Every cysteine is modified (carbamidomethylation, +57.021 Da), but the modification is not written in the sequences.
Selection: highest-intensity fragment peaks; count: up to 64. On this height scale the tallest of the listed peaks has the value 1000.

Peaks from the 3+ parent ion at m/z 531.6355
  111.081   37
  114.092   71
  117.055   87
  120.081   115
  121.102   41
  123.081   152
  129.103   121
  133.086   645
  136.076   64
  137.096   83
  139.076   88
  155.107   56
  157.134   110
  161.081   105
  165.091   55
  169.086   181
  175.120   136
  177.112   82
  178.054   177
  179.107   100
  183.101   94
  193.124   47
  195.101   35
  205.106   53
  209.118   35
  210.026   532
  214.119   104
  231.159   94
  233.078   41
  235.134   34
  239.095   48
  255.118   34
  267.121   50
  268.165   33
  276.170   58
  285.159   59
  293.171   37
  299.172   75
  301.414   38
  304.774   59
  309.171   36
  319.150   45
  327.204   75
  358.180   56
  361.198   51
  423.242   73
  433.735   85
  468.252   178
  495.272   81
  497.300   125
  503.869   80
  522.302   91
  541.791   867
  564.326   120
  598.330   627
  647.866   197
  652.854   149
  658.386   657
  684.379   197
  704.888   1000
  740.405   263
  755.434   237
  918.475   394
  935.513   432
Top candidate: LANVLFAYELQRR [very strong, 99%]
Modified residues: none
Chemical formula: C73H117N21O19
Theoretical neutral mass: 1591.8835 Da
Matched intensity: 54%
Cleavages seen: 7 of 12
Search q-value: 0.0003
Source protein: Uncharacterized protein (CHLRE_16g685400v5, A8ISA5)
Location: 172-184
Organism: Chlamydomonas reinhardtii
Observed mass: 1591.885 Da
Order taken from the database: A7-R12
Peak annotations: 704.888: y11++; 541.791: y8++; 658.386: b6; 598.330: y9++; 935.513: y7; 918.475: y7-NH3; 740.405: y12++; 647.866: y10++; 684.379: y5-NH3; 468.252: y7++; 175.120: y1; 120.081: immonium F; 157.134: a2; 214.119: internal-NV; 299.172: b3; 327.204: internal-NVL; 136.076: immonium Y

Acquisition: Origin (species): Chlamydomonas reinhardtii. Lipid droplets isolated by sucrose gradient flotation from French-press lysed N-starved cells, detergent and salt washed, trypsin digested, nanoLC-MS/MS on Q Exactive HF, label-free. Sample details: material: isolated lipid droplets; treatment: nitrogen starvation; genotype: abhd1-1 knockout. The digesting enzyme was trypsin. Note that the instrument was Q Exactive HF.